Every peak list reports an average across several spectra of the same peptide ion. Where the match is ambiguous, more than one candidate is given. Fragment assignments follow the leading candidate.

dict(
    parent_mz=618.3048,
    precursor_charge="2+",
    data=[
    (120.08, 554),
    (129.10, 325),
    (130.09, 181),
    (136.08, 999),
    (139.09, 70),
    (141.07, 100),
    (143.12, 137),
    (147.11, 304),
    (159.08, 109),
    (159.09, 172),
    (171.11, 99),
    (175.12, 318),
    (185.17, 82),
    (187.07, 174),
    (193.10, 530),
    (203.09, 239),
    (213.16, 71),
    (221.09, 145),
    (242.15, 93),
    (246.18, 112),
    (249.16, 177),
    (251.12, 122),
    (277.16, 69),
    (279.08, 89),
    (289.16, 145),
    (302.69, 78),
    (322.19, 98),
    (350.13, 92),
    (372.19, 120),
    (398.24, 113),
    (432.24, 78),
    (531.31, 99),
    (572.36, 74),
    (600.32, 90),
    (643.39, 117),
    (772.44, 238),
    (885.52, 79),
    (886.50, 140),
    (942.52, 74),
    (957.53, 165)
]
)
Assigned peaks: 159.09: imm(W), 175.12: y1, 279.08: b2, 350.13: b3, 432.24: y3, 531.31: y4, 886.50: y7, 957.53: y8
Candidates, best first:
1. M(+15.99)MAQNIVAWR, probability 60%
2. MM(+15.99)AQNIVAWR, probability 35%
Same sequence; the site is what is uncertain.
From protein: Protein YhgF (yhgF, P46837) | Position in protein: 515-524

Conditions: Sample species: Escherichia coli. Note that fragmentation was by HCD.